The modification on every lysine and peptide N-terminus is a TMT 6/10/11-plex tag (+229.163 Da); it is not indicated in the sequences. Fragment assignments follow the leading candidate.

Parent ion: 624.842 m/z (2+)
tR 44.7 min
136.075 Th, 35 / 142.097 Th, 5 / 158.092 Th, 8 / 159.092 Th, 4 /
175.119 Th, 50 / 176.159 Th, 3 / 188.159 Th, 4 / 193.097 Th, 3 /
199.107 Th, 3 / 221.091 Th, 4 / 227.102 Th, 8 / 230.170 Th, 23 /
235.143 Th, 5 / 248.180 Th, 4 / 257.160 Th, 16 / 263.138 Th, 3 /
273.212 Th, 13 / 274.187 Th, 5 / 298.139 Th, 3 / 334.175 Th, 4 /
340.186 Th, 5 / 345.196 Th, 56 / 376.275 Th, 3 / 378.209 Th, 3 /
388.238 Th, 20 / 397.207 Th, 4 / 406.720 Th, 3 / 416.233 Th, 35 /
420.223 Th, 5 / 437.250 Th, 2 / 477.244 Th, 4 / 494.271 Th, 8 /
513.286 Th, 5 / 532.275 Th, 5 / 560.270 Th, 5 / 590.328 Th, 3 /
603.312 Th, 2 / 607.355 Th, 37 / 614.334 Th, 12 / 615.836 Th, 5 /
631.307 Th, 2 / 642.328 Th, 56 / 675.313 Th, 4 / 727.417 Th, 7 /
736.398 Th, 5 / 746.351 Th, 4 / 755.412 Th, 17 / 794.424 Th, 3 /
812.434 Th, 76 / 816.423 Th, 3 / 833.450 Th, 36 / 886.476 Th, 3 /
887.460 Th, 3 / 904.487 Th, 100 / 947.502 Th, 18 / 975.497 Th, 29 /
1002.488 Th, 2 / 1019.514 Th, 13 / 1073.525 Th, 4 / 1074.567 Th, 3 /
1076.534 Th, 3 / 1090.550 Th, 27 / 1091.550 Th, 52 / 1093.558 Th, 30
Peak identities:
mz,ion
136.075,immonium Y
158.092,y1-17
175.119,y1
193.097,internal-GY-28
199.107,internal-PE-28
221.091,internal-GY
227.102,internal-PE
230.170,tag ion
235.143,internal-YV-28
257.160,y2-17
263.138,internal-YV
274.187,y2
298.139,internal-APE
334.175,internal-LGY
340.186,internal-PEL
345.196,b1
388.238,a2
397.207,internal-PELG
416.233,b2
420.223,y3-17
437.250,y3
477.244,y4-17
494.271,y4
513.286,b3
560.270,internal-PELGY
590.328,y5-17
607.355,y5
614.334,a4
615.836,parent-18^2
642.328,b4
727.417,a5
736.398,y6
755.412,b5
794.424,b6-18
812.434,b6
816.423,y7-17
833.450,y7
886.476,y8-18
887.460,y8-17
904.487,y8
947.502,a7
975.497,b7
1074.567,b8
Likeliest peptide: DAPELGYVR
Est. probability: 0.99
Close rivals: none
Modified residues: only the fixed ones; Theoretical neutral mass: 1247.6713 Da; Share of listed intensity explained: 80%; Backbone bonds with an ion: 8 of 8; Protein's organism: Drosophila melanogaster; Neutral mass: 1247.669 Da; Residues whose order the peaks leave open: none

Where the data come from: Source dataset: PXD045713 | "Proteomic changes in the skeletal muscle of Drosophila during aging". The sample was sourced from Drosophila melanogaster. The sample: run type: fraction series; strain: w1118; material: thorax (skeletal muscle), male; mixed conditions: age 1 week and 8 weeks; fraction: 4. Proteolysis: trypsin. Run on Orbitrap Fusion, fragmented with HCD.